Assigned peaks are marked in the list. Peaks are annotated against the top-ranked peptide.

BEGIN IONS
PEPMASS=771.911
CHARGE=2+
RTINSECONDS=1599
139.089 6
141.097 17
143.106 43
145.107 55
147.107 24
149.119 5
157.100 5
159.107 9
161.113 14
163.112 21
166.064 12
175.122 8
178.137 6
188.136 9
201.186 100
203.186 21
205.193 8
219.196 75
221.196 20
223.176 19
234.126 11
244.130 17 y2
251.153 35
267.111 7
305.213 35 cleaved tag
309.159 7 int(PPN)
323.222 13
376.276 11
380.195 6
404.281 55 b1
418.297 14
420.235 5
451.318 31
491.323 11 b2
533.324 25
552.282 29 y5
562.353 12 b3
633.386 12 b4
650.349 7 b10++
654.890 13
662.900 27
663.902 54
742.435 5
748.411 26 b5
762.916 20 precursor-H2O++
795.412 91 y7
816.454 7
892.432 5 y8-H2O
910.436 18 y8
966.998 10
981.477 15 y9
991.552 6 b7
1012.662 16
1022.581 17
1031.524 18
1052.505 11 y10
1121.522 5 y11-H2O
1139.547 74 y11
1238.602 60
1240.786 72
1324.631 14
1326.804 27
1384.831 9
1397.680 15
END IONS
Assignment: [iTRAQ8plex]-VSAAN[Deamidated]SRPPNPQ, 0.99
PTMs: an iTRAQ 8-plex tag on the N-terminus and deamidation on N5 | Calculated monoisotopic mass: 1541.8105 Da | Matched intensity: 31% | Backbone bonds with an ion: 7 of 11

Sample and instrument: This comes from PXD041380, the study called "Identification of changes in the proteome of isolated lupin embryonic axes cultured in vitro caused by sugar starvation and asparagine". The study covers Lupinus albus and Lupinus mutabilis. Experimental condition: material: embryonic axes; time: 96 h in vitro culture; medium: Heller medium. For digestion, trypsin was used. The peptides were measured on Q Exactive.